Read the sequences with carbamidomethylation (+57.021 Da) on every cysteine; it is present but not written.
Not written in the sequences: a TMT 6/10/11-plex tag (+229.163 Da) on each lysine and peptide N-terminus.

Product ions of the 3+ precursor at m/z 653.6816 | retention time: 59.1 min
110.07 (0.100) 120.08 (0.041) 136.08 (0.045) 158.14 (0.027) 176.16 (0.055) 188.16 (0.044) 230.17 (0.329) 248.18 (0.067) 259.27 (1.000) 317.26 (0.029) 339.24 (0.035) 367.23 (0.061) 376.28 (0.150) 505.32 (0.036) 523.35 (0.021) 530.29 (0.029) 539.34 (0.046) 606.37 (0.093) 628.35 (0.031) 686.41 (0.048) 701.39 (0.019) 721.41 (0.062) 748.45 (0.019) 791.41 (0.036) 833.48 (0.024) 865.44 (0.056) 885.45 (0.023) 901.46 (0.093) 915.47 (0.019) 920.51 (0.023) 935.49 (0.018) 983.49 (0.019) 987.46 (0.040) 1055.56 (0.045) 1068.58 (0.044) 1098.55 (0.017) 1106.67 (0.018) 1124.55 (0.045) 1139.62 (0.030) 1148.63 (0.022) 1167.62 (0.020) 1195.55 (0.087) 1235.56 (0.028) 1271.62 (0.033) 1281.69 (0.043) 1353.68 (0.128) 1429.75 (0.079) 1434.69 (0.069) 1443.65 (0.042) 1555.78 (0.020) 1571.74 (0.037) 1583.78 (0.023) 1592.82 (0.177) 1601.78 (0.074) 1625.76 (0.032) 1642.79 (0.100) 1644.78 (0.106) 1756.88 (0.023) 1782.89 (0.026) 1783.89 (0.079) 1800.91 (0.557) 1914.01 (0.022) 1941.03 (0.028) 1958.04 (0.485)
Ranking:
- HYFNIGIAADTEK with a sodium ion in place of a proton (+21.982 Da) (unlocalised) (0.90)
Measured neutral mass: 1958.023 Da
Peak annotations: 376.28 y1 +K, 505.32 y2 +E, 606.37 y3 +T, 885.45 y6 +AAD(+21.98), 1055.56 y8 +GI, 1429.75 y11 +FNI, 1592.82 y12 +Y, 367.23 b1 +H, 530.29 b2 +Y, 791.41 b4 +FN, 1353.68 b10, 1583.78 b12 +TE, 339.24 a1, 1555.78 a12, 110.07 immonium H, 120.08 immonium F, 136.08 immonium Y, 230.17 cleaved tag

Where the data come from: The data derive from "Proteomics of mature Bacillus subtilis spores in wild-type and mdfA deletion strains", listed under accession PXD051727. Species of origin: Bacillus subtilis PY79. The sample: strain: PY79; material: mature spores; extract: high pH reversed-phase peptide fraction; fraction: 4. Digestion of the proteins employed trypsin. What were the spectra measured on? Orbitrap Fusion.